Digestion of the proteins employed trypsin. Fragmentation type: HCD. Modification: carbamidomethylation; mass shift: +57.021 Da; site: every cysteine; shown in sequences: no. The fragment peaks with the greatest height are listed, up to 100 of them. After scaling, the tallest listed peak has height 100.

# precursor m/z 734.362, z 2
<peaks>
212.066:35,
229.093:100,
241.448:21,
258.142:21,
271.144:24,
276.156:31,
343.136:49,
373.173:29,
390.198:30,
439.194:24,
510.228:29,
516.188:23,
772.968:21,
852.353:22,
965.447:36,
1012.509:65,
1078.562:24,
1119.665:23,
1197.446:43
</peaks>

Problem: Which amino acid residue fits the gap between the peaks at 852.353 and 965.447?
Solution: A residue mass of 113.084, that of leucine or isoleucine (L/I), matches the observed gap of 113.094.

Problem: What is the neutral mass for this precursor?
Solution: By the relation M = (m/z − 1.00728) × 2, M is 1466.709 Da.

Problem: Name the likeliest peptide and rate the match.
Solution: {"NNNISHGDIINEK": 0.99}

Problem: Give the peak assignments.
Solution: 229.093 b2, 1012.509 y9, 343.136 b3, 965.447 b9, 212.066 b2-NH3, 276.156 y2, 390.198 y3, 373.173 y3-NH3, 439.194 b4-NH3, 852.353 b8, 258.142 y2-H2O

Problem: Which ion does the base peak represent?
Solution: Ion: b2. m/z: 229.093. Corresponds to the first 2 residues (NN), charge 1+.